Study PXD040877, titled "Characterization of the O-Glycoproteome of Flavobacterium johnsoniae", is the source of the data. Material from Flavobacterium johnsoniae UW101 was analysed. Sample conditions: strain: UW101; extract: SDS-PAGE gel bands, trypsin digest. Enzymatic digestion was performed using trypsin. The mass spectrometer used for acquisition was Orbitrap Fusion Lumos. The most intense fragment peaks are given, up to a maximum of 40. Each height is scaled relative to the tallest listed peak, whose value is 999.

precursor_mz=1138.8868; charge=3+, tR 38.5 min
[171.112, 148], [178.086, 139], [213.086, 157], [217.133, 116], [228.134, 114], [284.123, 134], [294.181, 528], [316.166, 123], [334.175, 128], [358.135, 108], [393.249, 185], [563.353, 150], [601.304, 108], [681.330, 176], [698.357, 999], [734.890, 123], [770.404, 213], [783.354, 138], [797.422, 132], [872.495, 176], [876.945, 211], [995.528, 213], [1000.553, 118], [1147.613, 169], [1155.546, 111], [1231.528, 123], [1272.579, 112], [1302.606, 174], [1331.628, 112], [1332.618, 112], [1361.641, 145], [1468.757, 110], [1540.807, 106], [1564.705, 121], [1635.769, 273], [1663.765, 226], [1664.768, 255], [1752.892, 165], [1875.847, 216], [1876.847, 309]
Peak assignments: a1 178.09 | internal AGV 228.13 | internal PDA 284.12 | y2 294.18 | b2-H2O 316.17 | b2 334.18 | y3 393.25 | y5 563.35 | y13(2+) 734.89 | y14(2+) 770.40 | y8 872.50 | y9 1000.55 | y10 1147.61 | y13 1468.76 | b14 1564.71 | a15 1635.77 | b15 1663.77 | b15 M+1 1664.77 | b17 1875.85 | b17 M+1 1876.85
Peptide: [Acetyl]-YKWSVSGDREDAAGVPDAPSHFQHTAGLVFK
How sure: 0.35
Neutral mass: 3413.639 Da